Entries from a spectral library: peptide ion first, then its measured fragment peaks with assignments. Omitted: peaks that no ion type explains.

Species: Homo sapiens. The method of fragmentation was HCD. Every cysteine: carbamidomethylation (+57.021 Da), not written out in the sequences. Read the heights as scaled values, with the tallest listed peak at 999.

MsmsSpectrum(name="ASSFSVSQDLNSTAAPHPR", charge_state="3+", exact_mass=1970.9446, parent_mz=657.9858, ms2=[(120.081, 320, "immonium F"), (131.081, 128, "a2"), (159.076, 144, "b2"), (159.112, 91, "internal SV-CO"), (175.119, 63, "y1"), (187.107, 70, "internal SV"), (207.112, 314, "internal SF-CO"), (216.097, 146, "internal SQ"), (228.097, 311, "b3-H2O"), (235.105, 139, "internal SF"), (244.092, 51, "internal QD"), (246.108, 57, "b3"), (253.645, 97, "y4^2"), (272.171, 486, "y2"), (304.128, 156, "internal SSF-H2O"), (316.165, 48, "y6-NH3^2"), (322.138, 80, "internal SSF"), (331.124, 259, "internal SQD"), (375.162, 70, "b4-H2O"), (375.205, 59, "y7^2"), (409.229, 71, "y3"), (430.193, 63, "internal VSQD"), (506.282, 999, "y4"), (577.320, 471, "y5"), (589.800, 46, "y11^2"), (644.820, 57, "y12-H2O^2"), (645.320, 67, "y12-NH3^2"), (648.356, 558, "y6"), (653.823, 45, "y12^2"), (688.332, 103, "y13-H2O^2"), (697.342, 450, "y13^2"), (746.876, 163, "y14^2"), (749.402, 329, "y7"), (781.389, 57, "y15-H2O^2"), (781.887, 95, "y15-H2O^2 iso1"), (790.391, 329, "y15^2"), (836.433, 436, "y8"), (863.925, 95, "y16^2"), (907.440, 112, "y17^2"), (933.447, 100, "y9-NH3"), (950.478, 490, "y9"), (1063.559, 158, "y10"), (1178.588, 195, "y11"), (1393.674, 95, "y13")])
Conf.: secure, 99%

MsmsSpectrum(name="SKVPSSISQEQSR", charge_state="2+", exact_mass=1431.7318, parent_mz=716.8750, ms2=[(185.093, 15, "internal PS"), (198.124, 14, "b2-H2O"), (216.135, 257, "b2"), (297.193, 167, "b3-H2O"), (315.204, 374, "b3"), (390.211, 16, "y3"), (559.778, 392, "y10^2"), (600.310, 20, "y11-H2O^2"), (609.314, 130, "y11^2"), (734.346, 91, "y6"), (934.469, 33, "y8"), (1021.498, 76, "y9"), (1118.549, 999, "y10")])
Conf.: secure, 99%